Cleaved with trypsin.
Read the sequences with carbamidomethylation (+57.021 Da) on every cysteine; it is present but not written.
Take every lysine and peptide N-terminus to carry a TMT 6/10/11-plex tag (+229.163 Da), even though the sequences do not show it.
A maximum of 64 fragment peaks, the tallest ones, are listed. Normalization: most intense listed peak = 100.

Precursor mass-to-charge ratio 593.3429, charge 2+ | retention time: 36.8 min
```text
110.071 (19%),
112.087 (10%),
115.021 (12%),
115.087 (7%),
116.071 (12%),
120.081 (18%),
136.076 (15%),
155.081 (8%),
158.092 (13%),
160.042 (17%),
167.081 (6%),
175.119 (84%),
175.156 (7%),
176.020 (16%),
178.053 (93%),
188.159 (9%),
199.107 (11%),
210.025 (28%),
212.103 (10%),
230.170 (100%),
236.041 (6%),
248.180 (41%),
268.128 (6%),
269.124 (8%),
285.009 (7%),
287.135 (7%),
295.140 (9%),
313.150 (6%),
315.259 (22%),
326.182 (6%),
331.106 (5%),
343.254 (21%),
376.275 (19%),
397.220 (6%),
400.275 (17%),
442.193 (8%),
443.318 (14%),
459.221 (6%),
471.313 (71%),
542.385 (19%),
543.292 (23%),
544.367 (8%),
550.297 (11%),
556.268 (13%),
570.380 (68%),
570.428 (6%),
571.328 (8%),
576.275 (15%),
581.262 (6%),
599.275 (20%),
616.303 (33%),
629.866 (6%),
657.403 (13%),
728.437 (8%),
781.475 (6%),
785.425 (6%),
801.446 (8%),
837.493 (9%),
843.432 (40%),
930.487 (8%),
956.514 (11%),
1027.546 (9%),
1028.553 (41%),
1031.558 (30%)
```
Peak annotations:
m/z 175.119: y1
m/z 616.303: y6
m/z 843.432: y9
m/z 343.254: b1
m/z 400.275: b2
m/z 471.313: b3
m/z 570.380: b4
m/z 781.475: b7
m/z 158.092: y1-NH3
m/z 287.135: y2-NH3
m/z 599.275: y6-NH3
m/z 315.259: a1
m/z 443.318: a3
m/z 542.385: a4
m/z 212.103: internal-PGG
m/z 313.150: internal-PGGT
m/z 442.193: internal-PGGTE
m/z 112.087: imm. R-NH3
m/z 230.170: cleaved tag
Proposed sequence: LGAVPGGTER 0.99
Modified residues: only the fixed ones | Bond coverage: 6 of 9 | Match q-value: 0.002